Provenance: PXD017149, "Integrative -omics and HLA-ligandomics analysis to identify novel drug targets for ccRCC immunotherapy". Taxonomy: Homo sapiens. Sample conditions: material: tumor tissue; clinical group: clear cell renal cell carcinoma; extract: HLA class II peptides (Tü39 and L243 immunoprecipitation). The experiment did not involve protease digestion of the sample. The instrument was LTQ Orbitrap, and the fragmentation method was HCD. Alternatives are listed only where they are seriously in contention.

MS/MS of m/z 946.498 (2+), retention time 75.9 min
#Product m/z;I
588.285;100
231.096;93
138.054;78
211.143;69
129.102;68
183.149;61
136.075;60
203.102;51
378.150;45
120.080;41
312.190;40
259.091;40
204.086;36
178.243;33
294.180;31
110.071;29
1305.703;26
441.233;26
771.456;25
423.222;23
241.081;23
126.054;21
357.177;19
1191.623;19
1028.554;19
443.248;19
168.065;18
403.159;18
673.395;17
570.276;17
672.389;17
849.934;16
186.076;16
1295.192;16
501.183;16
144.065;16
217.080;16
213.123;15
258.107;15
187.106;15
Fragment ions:
mz,ion
378.150,y3 +TEE
588.285,y5 +PL
672.389,b6
771.456,b7 +V
1028.554,b9 +EQ
1191.623,b10 +Y
259.091,y2-H2O
570.276,y5-H2O
213.123,b2-NH3
294.180,int. PLT-H2O
312.190,int. PLT
357.177,int. VEQ
441.233,int. PLTE
443.248,int. SELL
136.075,imm. Y
Candidate sequences: {"TKSELLVEQYLPLTEE": "90%"}
PTMs: none
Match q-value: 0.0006
Precursor neutral mass: 1890.981 Da
Stretches of unproven order: T1-L6, E8-Q9, P12-L13, T14-E16